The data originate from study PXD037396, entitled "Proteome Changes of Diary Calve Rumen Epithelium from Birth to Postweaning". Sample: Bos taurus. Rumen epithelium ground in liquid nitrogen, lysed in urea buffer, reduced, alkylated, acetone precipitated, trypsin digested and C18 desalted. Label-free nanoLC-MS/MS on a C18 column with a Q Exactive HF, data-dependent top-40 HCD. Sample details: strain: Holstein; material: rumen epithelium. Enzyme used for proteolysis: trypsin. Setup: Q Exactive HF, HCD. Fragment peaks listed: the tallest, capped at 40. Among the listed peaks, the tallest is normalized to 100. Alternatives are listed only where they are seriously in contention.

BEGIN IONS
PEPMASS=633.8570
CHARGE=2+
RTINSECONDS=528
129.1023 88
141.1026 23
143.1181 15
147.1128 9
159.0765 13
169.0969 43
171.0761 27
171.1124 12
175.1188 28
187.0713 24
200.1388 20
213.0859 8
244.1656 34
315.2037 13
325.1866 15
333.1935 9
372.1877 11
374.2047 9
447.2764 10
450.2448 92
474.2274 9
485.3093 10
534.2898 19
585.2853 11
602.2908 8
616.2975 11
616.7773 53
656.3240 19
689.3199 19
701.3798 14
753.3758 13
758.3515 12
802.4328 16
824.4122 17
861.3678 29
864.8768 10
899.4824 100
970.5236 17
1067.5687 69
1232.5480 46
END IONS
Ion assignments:
147.1128 y1 +K
244.1656 y2 +P
315.2037 y3 +A
485.3093 y5 +AV
701.3798 y7 +TD
802.4328 y8 +T
899.4824 y9 +P
450.2448 y9(2+)
970.5236 y10 +A
1067.5687 y11 +P
534.2898 y11(2+)
200.1388 b2 +AK
129.1023 y1-H2O
447.2764 b5-H2O
325.1866 b7-H2O(2+)
141.1026 internal-PA-CO
143.1181 internal-AV-CO
159.0765 internal-DA-CO
169.0969 internal-PA
171.1124 internal-AV
187.0713 internal-DA
585.2853 internal-PTTDAV
Call: AKPAPTTDAVAPK (0.99)
Formula: C56H95N15O18
Share of listed intensity explained: 66%
Bond coverage: 9 of 12
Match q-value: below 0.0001
Neutral mass: 1265.699 Da